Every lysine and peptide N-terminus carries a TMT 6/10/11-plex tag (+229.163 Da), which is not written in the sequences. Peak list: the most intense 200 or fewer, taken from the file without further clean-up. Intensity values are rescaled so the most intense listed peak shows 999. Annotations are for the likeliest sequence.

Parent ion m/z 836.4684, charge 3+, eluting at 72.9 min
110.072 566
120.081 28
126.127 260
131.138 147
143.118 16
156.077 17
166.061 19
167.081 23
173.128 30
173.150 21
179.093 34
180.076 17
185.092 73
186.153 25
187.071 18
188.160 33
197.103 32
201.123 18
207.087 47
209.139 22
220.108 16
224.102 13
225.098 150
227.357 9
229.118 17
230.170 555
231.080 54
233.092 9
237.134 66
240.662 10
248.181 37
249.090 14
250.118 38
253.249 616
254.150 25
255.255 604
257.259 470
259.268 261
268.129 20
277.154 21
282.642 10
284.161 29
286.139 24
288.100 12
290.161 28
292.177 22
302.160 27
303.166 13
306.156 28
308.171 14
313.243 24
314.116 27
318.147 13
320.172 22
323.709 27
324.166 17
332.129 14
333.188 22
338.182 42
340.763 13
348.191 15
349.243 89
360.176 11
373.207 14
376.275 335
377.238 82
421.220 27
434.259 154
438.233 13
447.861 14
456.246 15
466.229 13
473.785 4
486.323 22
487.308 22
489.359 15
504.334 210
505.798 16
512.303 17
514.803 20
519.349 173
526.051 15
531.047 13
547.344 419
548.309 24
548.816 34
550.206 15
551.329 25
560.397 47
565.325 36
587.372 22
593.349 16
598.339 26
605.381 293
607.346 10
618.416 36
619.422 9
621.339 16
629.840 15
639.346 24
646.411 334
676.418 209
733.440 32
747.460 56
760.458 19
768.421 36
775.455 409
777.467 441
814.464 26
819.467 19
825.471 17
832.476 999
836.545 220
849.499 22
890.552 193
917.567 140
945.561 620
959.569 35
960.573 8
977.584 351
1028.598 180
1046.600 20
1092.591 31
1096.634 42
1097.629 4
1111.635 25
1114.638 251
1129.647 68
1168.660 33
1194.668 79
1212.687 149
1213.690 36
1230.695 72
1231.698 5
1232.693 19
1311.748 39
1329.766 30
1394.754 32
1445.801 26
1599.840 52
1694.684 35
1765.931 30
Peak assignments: y1 376.275, y2 504.334, y3 605.381, y4 676.418, y5 777.467, y6 890.552, y7 977.584, y8 1114.638, b1 377.238, b2 434.259, b3 547.344, b4 646.411, b5 775.455, b6 832.476, b7 945.561, b8 1092.591, y2-H2O 486.323, y2-NH3 487.308, y3-H2O 587.372, y7-H2O 959.569, y8-H2O 1096.634, y8-H2O^2 548.816, y10-NH3 1311.748, b6-H2O 814.464, b8-CH4SO 1028.598, b11-CH4SO 1329.766, b13-H2O 1599.840, a1 349.243, a3 519.349, a4 618.416, a5 747.460, a7 917.567, int. SI-CO 173.128, int. EG 187.071, int. HS-CO 197.103, int. SI 201.123, int. HS-H2O 207.087, int. HS 225.098, int. VE 229.118, int. VEG-H2O 268.129, int. VEG 286.139, int. GLM[Oxidation] 318.147, int. IHS-H2O 320.172, int. IHS 338.182, int. SITA 373.207, imm(H) 110.072, imm(F) 120.081, whole tag 230.170, reporter ion 126.127, reporter ion 131.138, a4+i 619.422, y7-H2O+i 960.573, y8-H2O+i 1097.629
Top candidate: FGIVEGLM[Oxidation]STIHSITATQK [0.85]
Modifications: oxidation on M8
Formula: C106[13C]8H189N25[15N]2O33S
Theoretical neutral mass: 2506.3871 Da
Precursor mass error: -1.5 ppm
Cleavages seen: 16 of 18
Residues whose order the peaks leave open: S9-I11

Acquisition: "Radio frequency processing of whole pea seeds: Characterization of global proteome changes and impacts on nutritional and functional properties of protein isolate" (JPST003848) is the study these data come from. The sample was taken from Lathyrus oleraceus subsp. oleraceus. Experimental condition: material: seed protein isolate. Protease: trypsin. Spectra from Q Exactive.